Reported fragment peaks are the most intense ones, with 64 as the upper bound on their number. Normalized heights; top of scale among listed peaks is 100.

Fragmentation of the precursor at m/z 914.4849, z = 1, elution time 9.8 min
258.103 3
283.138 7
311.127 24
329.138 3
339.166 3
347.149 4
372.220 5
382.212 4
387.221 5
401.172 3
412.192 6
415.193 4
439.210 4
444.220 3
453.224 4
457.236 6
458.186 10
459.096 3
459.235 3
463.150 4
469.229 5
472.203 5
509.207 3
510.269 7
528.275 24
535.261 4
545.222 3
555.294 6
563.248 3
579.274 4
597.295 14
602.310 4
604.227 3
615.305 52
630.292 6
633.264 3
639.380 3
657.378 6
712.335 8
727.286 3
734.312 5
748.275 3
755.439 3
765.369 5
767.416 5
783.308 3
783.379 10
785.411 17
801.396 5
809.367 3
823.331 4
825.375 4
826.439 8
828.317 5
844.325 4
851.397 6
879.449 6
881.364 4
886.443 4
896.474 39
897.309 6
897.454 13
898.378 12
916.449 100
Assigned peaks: 387.221 = y4 | 657.378 = y7 | 785.411 = y8 | 258.103 = b2 | 329.138 = b3 | 457.236 = b4 | 528.275 = b5 | 615.305 = b6 | 712.335 = b7 | 783.379 = b8 | 639.380 = y7-H2O | 767.416 = y8-H2O | 439.210 = b4-H2O | 510.269 = b5-H2O | 597.295 = b6-H2O | 765.369 = b8-H2O | 896.474 = parent-H2O | 897.454 = parent-NH3
Peptide: EQAKASPAL
Probability correct: 99%
Chemical formula: C39H67N11O14; Precursor mass error: -10.1 ppm; Intensity explained: 41%; Bond coverage: 8 of 8; Protein match: Signal transducing adapter molecule 1 (STAM, Q92783); Observed mass: 913.478 Da; Residues the ladder does not order: none

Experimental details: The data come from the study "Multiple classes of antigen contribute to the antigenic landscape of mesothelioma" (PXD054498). In terms of species, the sample is from Homo sapiens. Sample conditions: material: pleural effusion cells; clinical group: epithelioid malignant pleural mesothelioma; extract: HLA class I peptides (W6/32 immunoprecipitation). Note that the peptides were measured with no protease digestion. The peptides were measured on Bruker Daltonics timsTOF series.